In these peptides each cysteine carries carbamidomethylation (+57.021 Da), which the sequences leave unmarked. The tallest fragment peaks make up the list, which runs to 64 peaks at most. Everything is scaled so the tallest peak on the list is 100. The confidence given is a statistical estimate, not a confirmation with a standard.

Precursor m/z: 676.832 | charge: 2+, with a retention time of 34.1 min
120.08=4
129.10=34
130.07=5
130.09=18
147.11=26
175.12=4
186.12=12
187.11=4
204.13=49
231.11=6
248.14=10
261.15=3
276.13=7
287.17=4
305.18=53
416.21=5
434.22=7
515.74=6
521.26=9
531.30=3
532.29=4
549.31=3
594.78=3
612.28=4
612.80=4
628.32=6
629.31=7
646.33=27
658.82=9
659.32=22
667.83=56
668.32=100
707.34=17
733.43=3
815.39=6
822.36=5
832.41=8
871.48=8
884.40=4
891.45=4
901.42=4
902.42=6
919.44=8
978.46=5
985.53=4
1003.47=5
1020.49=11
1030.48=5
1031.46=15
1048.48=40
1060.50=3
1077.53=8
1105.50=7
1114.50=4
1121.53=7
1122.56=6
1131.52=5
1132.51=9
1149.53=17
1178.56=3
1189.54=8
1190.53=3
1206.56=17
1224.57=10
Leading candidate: QFVRDWSETGK (very strong)
PTMs: none | Cleavages seen: 10 of 10 | Source protein: Carnosine N-methyltransferase (CARNMT1, Q8N4J0) | Residues: 164-174 | Measured neutral mass: 1351.649 Da | Stretches of unproven order: none
Labelled peaks: 120.08: immonium F, 129.10: y1-H2O, 130.09: y1-NH3, 147.11: y1, 186.12: y2-H2O, 187.11: y2-NH3, 204.13: y2, 248.14: a2, 276.13: b2, 287.17: y3-H2O, 305.18: y3, 416.21: y4-H2O, 434.22: y4, 515.74: b8-H2O++, 521.26: y5, 531.30: b4, 594.78: b10-H2O++, 612.80: y10++, 628.32: b5-H2O, 629.31: b5-NH3, 646.33: b5, 667.83: parent-H2O++, 668.32: parent-NH3++, 707.34: y6, 815.39: b6-NH3, 822.36: y7, 832.41: b6, 891.45: a7, 901.42: b7-H2O, 902.42: b7-NH3, 919.44: b7, 978.46: y8, 1020.49: a8, 1030.48: b8-H2O, 1031.46: b8-NH3, 1048.48: b8, 1060.50: y9-NH3, 1077.53: y9, 1121.53: a9, 1131.52: b9-H2O, 1132.51: b9-NH3, 1149.53: b9, 1178.56: a10, 1206.56: b10

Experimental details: This sample is of Homo sapiens origin. The digestion used trypsin. Frag. method: HCD.